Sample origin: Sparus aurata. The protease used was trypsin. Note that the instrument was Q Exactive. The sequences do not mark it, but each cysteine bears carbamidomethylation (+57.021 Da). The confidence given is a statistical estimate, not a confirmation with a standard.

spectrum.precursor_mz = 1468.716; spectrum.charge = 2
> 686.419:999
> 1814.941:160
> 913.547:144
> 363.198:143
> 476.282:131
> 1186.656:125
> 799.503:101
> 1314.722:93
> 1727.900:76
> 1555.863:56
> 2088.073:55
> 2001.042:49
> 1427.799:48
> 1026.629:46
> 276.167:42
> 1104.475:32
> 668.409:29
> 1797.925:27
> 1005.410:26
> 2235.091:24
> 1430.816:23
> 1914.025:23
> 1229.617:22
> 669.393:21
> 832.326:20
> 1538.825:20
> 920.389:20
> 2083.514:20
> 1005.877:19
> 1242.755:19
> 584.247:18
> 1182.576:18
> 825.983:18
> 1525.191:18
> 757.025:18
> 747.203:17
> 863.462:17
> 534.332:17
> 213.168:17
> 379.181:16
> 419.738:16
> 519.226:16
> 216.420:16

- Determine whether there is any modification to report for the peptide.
  Yes. On the peptide: oxidation on M8.

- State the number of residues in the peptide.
  Residues: 27.

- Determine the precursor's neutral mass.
  2935.417 Da [(m/z − 1.00728) × 2].

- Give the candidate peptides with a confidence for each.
  VSGWGNTM[Oxidation]SSVSGDQLQCLNIPILSTR (confidence 99%)

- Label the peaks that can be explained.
  y6 (686.419), y16 (1814.941), y8 (913.547), y3 (363.198), y4 (476.282), y10 (1186.656), y7 (799.503), y11 (1314.722), y15 (1727.900), y13 (1555.863), y19 (2088.073), y18 (2001.042), y12 (1427.799), y9 (1026.629), y2 (276.167), b11-H2O (1104.475), y6-H2O (668.409), y16-NH3 (1797.925), b10-H2O (1005.410), y20 (2235.091), y17 (1914.025), y6-NH3 (669.393), b8-NH3 (832.326), y13-NH3 (1538.825), b6-NH3 (584.247)

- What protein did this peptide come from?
  trypsin (LOC115566656, A0A671WIL2), residues 170 to 196; number of other genes with the same peptide: 2.

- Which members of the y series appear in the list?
  y2, y3, y4, y6, y7, y8, y9, y10, y11, y12, y13, y15, y16, y17, y18, y19 and y20.